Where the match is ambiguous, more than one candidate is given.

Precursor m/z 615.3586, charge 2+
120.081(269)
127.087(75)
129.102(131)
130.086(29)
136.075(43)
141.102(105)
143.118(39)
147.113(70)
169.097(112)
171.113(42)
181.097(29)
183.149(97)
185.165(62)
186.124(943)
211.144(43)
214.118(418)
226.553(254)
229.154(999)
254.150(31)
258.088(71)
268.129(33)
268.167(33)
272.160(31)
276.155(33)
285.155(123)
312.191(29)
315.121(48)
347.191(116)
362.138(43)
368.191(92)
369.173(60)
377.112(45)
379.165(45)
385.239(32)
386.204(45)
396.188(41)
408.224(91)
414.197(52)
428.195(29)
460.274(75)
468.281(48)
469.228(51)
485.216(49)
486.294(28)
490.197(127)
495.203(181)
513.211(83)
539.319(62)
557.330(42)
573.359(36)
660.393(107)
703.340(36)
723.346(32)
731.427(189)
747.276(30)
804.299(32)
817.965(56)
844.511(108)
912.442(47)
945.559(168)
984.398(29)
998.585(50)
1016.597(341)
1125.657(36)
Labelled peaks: 129.102 y1-H2O, 130.086 y1-NH3, 143.118 int VA-CO, 147.113 y1, 171.113 int VA, 186.124 a2, 214.118 b2, 254.150 int VAT-H2O, 268.129 b3-NH3, 272.160 int VAT, 276.155 y2, 285.155 b3, 347.191 y3, 368.191 b4-H2O, 369.173 b4-NH3, 386.204 b4, 460.274 y4, 573.359 y5, 660.393 y6, 731.427 y7, 844.511 y8, 945.559 y9, 998.585 y10-H2O, 1016.597 y10
Suggested sequence: NVATLASLIAEK 0.99
Elemental formula: C54H96N14O18
Precursor mass error: -0.0 ppm
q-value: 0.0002
Protein: HD-GYP domain-containing protein (CBS1_05525, A0ABX5QUQ5)
Protein positions: 22-33
Neutral mass: 1228.703 Da
Order taken from the database: N1-V2

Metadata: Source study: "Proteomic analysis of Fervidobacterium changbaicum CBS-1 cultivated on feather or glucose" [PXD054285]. Organism of origin: Fervidobacterium changbaicum. Sample conditions: strain: CBS-1; genome: CP026721. Proteins were cut into peptides with trypsin. Measured on Orbitrap Exploris 480.